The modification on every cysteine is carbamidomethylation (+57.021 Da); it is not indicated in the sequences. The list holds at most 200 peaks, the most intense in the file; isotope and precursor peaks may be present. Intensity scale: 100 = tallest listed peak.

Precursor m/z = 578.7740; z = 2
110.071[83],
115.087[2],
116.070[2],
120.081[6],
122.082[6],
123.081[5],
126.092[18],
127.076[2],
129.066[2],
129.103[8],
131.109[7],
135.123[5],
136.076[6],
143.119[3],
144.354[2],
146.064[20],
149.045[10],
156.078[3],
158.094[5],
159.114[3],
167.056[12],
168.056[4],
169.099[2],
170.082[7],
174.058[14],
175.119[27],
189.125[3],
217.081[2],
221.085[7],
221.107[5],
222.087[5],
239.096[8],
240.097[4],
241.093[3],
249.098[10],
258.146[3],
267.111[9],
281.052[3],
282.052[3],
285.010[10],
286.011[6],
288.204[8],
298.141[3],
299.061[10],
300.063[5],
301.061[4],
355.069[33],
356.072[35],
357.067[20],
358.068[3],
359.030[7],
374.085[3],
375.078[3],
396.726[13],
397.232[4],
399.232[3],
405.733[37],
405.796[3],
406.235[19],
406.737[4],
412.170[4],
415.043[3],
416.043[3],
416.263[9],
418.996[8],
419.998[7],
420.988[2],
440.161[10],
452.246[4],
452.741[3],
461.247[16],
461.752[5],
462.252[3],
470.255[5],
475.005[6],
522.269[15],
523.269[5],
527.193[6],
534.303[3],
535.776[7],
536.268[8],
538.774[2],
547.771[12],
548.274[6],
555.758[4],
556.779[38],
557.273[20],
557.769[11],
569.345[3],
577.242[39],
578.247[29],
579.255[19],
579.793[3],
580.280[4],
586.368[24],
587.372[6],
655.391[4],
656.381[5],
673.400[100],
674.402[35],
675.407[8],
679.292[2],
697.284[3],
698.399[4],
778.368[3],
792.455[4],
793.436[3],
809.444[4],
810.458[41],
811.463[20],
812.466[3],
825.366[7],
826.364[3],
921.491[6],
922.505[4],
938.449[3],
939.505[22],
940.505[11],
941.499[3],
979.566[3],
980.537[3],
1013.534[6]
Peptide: (ac)-MEHSK(mal)QIR, 98%
Molecular formula: C47H77N15O17S | Calculated mass: 1155.5343 Da | Mass error: -0.7 ppm | Share of listed intensity explained: 16% | Bonds covered: 6 of 7 | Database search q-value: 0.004 | Taxon: Mus musculus | Neutral mass: 1155.533 Da | Residues whose order the peaks leave open: E2-H3
Annotation: 110.071 H immonium | 175.119 y1 | 146.064 a1 | 174.058 b1 | 440.161 b3 | 416.263 y3 | 288.204 y2 | 527.193 b4 | 158.094 y1-17 | 412.170 a3 | 399.232 y3-17

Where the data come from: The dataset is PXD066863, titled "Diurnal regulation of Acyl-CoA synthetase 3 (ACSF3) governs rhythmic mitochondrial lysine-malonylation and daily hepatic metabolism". In terms of species, the sample is from Mus musculus. Proteins were cut into peptides with trypsin. Setup: Orbitrap Exploris 480, HCD.